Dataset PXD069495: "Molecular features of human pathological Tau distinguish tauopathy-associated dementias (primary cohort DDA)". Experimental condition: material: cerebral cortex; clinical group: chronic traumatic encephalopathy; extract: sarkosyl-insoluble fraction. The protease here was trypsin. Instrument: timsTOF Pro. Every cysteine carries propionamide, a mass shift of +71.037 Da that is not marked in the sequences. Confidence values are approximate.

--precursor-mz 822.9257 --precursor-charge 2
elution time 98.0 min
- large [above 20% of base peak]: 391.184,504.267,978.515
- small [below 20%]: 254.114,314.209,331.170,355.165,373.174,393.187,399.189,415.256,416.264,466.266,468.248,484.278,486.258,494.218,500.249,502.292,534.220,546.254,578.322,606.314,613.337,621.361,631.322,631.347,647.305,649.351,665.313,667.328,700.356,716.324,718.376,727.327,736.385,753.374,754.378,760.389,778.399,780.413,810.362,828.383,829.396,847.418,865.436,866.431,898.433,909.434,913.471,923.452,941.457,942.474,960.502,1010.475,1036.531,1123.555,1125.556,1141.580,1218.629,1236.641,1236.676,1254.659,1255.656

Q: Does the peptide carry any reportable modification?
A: Nope.

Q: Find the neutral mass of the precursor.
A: A neutral mass of 1643.837 Da follows from (m/z − 1.00728) × 2.

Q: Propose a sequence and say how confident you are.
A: SLITSFSELYLPSST 99%

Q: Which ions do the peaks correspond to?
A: 314.209 b3, 373.174 y4-18, 391.184 y4, 415.256 b4, 484.278 b5-18, 486.258 y5-18, 502.292 b5, 504.267 y5, 621.361 a6, 631.347 b6-18, 649.351 b6, 667.328 y6, 718.376 b7-18, 736.385 b7, 780.413 y7, 847.418 b8-18, 865.436 b8, 960.502 b9-18, 978.515 b9, 1123.555 b10-18, 1125.556 y10-18, 1141.580 b10, 1236.641 b11-18, 1254.659 b11, 1255.656 b11 iso1